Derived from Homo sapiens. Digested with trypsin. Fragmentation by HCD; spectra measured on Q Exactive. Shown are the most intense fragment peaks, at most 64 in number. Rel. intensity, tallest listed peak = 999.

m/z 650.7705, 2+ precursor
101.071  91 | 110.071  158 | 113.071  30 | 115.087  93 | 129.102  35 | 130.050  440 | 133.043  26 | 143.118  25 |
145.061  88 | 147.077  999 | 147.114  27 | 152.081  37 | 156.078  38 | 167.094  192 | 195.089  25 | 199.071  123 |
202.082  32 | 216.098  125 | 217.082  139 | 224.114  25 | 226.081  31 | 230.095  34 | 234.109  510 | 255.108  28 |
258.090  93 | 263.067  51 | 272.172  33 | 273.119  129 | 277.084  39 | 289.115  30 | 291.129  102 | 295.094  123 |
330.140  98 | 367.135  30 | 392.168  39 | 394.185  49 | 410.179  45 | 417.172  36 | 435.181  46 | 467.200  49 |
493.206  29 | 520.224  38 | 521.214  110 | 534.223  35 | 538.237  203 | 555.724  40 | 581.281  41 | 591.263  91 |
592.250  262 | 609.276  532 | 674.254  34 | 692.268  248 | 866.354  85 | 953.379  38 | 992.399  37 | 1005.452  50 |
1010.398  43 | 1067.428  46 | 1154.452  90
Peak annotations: 147.077 y1 +Q; 234.109 y2 +S; 291.129 y3 +G; 435.181 y5 +SG; 692.268 y7 +PC(cam); 273.119 b2 +(cam)-QS; 410.179 b3 +H; 467.200 b4 +G; 538.237 b5 +A; 609.276 b6 +A; 866.354 b8 +PC(cam); 953.379 b9 +S; 1010.398 b10 +G; 1067.428 b11 +G; 534.223 b11++; 1154.452 b12 +S; 130.050 y1-NH3; 216.098 y2-H2O; 217.082 y2-NH3; 330.140 y4-H2O; 417.172 y5-H2O; 674.254 y7-H2O; 255.108 b2-H2O; 392.168 b3-H2O; 520.224 b5-H2O; 521.214 b5-NH3; 591.263 b6-H2O; 592.250 b6-NH3; 992.399 b10-H2O; 581.281 a6; 145.061 int(SG); 167.094 int(HG-CO); 195.089 int(HG); 202.082 int(SGG); 230.095 int(PC(cam)-CO); 258.090 int(PC(cam)); 289.115 int(SGGS); 101.071 immonium Q; 110.071 immonium H; 133.043 immonium C(cam)
Candidates, best first: {"(cam)-QSHGAAPC(cam)SGGSQ": "65%", "QSH(cam)GAAPC(cam)SGGSQ": "5%"}
Observed mass: 1299.526 Da